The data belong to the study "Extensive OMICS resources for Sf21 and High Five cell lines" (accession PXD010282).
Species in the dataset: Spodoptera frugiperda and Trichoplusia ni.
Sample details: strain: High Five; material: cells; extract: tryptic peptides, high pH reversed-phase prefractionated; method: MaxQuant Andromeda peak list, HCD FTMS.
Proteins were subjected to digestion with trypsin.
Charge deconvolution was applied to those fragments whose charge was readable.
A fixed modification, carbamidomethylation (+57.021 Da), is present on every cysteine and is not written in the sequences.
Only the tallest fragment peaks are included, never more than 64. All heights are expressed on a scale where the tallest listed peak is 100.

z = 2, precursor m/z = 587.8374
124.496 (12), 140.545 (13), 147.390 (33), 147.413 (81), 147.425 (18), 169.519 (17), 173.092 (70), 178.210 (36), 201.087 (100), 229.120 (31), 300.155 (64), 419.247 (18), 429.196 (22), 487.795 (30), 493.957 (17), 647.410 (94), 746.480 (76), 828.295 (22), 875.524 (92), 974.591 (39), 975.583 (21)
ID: AEVEVATVTKK
Confidence: 90%
Modifications: none | Formula: C51H91N13O18 | Theoretical neutral mass: 1173.6605 Da | Precursor mass error: -0.2 ppm | Intensity explained: 68% | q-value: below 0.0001 | From protein: Large ribosomal subunit protein bL19m (LOC113499341, A0A7E5W518) | Organism: Trichoplusia ni | Observed mass: 1173.660 Da | Order not fixed by the main ion series: A1-E2, A6-K11
Assignments:
y6 647.410
y7 746.480
y8 875.524
y9 974.591
y9²⁺ 487.795
b2 201.087
b3 300.155
b4 429.196
a2 173.092
int. EV 229.120